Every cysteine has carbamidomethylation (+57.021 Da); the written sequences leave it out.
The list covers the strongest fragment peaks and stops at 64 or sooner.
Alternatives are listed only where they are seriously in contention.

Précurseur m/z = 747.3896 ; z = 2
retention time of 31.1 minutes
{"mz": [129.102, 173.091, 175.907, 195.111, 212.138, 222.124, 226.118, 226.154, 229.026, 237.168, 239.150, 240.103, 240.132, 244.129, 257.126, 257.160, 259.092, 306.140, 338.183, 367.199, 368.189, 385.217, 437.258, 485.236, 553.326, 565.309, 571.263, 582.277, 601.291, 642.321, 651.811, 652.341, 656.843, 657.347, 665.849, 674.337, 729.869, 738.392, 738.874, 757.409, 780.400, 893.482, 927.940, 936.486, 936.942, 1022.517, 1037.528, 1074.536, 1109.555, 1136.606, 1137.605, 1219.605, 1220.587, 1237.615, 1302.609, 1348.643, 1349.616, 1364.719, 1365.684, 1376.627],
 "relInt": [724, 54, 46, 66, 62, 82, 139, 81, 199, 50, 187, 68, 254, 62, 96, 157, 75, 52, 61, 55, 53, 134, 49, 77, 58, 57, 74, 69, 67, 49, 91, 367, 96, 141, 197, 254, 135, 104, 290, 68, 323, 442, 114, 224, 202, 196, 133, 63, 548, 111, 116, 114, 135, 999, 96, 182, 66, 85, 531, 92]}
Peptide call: KQQSELQSQVRY (very high)
Mods: none; Molecular formula: C63H104N20O22; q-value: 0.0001; Protein: LIM and SH3 domain protein 1 (LASP1, Q14847); Location: 75-86; Species: Homo sapiens; Measured neutral mass: 1492.765 Da; Residues whose order the peaks leave open: none
Marked peaks: b2-H2O 239.150; b2-NH3 240.132; int QQ 257.126; b2 257.160; y2 338.183; b3-NH3 368.189; b3 385.217; y3 437.258; y4 565.309; b5 601.291; y5 652.341; b11 2+ 656.843; b11 2+ isotope 657.347; y11-H2O 2+ 674.337; parent-H2O 2+ 738.392; parent-NH3 2+ 738.874; y6 780.400; y7 893.482; y8 1022.517; y9 1109.555; y10-H2O 1219.605; y10-NH3 1220.587; y10 1237.615; y11-NH3 1348.643; y11 1365.684

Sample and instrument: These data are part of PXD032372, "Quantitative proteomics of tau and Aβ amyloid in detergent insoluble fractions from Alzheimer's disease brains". The biological source of the sample is Homo sapiens. Experimental condition: material: frontal cortex; clinical group: Alzheimer's disease. Peptides were produced with Lys-N as the protease. Recorded with HCD fragmentation (instrument: Orbitrap Eclipse).